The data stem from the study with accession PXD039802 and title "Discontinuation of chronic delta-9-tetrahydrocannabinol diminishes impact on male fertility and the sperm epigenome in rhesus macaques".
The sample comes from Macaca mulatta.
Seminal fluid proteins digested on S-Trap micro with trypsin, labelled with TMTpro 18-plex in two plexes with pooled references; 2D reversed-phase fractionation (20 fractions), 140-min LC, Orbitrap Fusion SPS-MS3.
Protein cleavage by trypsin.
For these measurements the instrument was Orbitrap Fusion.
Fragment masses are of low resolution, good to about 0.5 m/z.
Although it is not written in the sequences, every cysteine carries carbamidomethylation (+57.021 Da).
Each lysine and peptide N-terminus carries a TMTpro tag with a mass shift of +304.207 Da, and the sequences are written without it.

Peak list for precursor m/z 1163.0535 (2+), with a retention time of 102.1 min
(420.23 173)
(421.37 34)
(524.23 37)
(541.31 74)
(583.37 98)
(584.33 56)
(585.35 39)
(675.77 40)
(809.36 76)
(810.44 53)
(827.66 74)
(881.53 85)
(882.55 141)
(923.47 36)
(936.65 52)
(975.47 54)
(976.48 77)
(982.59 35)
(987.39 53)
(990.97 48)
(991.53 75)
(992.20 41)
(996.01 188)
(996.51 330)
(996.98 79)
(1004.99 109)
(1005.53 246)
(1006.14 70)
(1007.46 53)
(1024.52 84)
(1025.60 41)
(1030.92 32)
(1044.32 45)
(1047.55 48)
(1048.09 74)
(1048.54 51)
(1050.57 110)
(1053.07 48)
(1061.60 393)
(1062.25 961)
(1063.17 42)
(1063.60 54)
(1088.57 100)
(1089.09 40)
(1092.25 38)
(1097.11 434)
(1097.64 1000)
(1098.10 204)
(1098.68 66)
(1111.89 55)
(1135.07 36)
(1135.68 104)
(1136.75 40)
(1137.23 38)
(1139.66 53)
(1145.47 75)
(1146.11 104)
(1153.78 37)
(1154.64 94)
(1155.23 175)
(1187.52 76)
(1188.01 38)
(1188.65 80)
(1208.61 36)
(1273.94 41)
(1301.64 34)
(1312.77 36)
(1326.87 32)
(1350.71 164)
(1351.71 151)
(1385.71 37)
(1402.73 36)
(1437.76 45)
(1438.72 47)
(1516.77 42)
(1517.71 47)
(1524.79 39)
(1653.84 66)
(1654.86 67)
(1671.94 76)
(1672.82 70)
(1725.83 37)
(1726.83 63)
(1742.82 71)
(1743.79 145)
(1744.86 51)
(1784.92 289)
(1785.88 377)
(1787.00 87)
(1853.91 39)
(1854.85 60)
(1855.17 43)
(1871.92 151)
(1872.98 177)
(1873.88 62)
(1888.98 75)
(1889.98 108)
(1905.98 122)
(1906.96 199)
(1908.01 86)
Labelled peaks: y5 = 541.31, y9 = 975.47, y11 = 1301.64, y12 = 1402.73, y13 = 1516.77, y15 = 1742.82, y16 = 1905.98, b1 = 420.23, b2 = 583.37, b4 = 809.36, b5 = 923.47, b6 = 1024.52, b7 = 1187.52, b8 = 1350.71, b9 = 1437.76, b10 = 1524.79, b11 = 1671.94, b12 = 1784.92, b13 = 1871.92, b14 2+ = 1004.99, b15 2+ = 1061.60, b16 2+ = 1097.11, y5-NH3 = 524.23, y12-NH3 = 1385.71, y15-NH3 = 1725.83, y16-NH3 = 1888.98, b6-NH3 = 1007.46, b11-H2O = 1653.84, b13-H2O = 1853.91, b13-NH3 = 1854.85, b1 isotope = 421.37, b6 isotope = 1025.60, b8 isotope = 1351.71, b9 isotope = 1438.72, y13 isotope = 1517.71, b11 isotope = 1672.82, b12 isotope = 1785.88, b13 isotope = 1872.98, y16-NH3 isotope = 1889.98
Top hit: DYPENTYYSSFISHLAN
Confidence: near certain
Modifications: only the fixed ones; Elemental formula: C100[13C]7H150N22[15N]2O34; Mass error: +0.1 ppm; Bonds covered: 15 of 16; Precursor neutral mass: 2324.092 Da; Termini: one end was not made by the enzyme; Residues whose order the peaks leave open: P3-E4